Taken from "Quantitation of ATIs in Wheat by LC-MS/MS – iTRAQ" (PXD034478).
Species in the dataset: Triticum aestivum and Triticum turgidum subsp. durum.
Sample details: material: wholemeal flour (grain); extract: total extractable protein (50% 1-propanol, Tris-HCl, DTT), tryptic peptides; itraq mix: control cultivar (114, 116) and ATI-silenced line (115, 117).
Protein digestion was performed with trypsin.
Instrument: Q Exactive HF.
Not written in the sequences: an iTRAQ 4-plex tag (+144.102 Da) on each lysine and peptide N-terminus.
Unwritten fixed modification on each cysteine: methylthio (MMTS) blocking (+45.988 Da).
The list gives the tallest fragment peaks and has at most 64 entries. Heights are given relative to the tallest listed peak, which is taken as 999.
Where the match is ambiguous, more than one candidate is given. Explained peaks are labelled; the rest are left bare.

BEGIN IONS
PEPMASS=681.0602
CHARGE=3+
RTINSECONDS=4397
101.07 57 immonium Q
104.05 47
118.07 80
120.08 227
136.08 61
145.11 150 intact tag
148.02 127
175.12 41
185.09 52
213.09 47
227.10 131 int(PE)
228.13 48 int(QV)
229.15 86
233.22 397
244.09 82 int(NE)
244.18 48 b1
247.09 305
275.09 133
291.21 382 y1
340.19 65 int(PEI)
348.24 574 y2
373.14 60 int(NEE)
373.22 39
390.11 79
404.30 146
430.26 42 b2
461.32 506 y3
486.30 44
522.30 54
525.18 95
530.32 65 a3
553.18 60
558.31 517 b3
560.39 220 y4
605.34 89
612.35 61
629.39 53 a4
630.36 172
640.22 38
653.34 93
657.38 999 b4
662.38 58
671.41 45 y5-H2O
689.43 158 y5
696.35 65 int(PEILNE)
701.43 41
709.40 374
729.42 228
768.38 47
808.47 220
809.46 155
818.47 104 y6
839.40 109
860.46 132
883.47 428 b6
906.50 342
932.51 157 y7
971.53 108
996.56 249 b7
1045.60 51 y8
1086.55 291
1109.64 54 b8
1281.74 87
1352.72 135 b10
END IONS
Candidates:
1. VWQVPEILNEEVLGK [0.99]
Mods: only the fixed ones | Elemental formula: C89[13C]6H153N21[15N]2O26 | Calculated monoisotopic mass: 2040.1499 Da | Bonds covered: 13 of 14 | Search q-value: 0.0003 | Stretches of unproven order: P5-E6